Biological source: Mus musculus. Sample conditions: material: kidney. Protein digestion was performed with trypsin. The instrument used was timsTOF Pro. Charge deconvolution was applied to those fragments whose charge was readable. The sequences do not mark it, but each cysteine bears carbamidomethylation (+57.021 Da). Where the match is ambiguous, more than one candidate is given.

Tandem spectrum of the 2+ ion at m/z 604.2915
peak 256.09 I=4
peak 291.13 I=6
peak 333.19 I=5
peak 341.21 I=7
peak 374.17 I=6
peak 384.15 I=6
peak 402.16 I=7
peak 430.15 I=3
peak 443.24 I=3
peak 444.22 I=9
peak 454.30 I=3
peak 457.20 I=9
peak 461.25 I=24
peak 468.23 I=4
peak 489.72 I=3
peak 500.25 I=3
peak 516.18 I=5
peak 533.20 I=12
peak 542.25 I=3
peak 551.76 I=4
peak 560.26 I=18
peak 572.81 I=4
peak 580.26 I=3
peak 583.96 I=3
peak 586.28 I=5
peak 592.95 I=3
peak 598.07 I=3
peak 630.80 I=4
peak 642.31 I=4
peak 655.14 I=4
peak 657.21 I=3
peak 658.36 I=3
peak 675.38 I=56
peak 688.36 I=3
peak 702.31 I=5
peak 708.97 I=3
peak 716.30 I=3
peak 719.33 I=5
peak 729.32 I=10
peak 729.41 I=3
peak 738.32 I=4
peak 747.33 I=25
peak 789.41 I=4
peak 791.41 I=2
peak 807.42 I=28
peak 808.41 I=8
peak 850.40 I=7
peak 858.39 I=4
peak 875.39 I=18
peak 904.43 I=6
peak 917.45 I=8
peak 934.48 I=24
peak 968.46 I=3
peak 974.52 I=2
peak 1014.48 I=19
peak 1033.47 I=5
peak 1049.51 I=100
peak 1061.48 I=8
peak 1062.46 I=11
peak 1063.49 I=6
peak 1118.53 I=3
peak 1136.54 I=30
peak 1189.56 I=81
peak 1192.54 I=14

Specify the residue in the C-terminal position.
K, lysine.

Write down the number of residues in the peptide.
The peptide is 9 residues long.

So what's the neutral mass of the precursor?
Evaluating 2 × (m/z − 1.00728) gives 1206.568 Da.

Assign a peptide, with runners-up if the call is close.
ASDQMK[+86.0368]QWK
Certainty: fairly confident, 90%

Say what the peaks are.
256.09 = b_3-H2O, 333.19 = y_2, 374.17 = b_6²⁺, 384.15 = b_4-H2O, 402.16 = b_4, 443.24 = y_3-H2O, 444.22 = y_3-NH3, 461.25 = y_3, 516.18 = b_5-NH3, 533.20 = b_5, 560.26 = y_8-NH3²⁺, 658.36 = y_4-NH3, 675.38 = y_4, 729.32 = b_6-H2O, 747.33 = b_6, 789.41 = y_5-NH3, 875.39 = b_7, 917.45 = y_6-NH3, 934.48 = y_6, 1049.51 = y_7, 1061.48 = b_8, 1118.53 = y_8-H2O, 1136.54 = y_8

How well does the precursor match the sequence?
Computed m/z 604.2924, giving -1.5 ppm error.

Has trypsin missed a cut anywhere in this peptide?
Missed sites: 0.

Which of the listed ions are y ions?
y2, y3, y4, y6, y7 and y8.

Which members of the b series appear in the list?
b4, b5, b6, b7 and b8.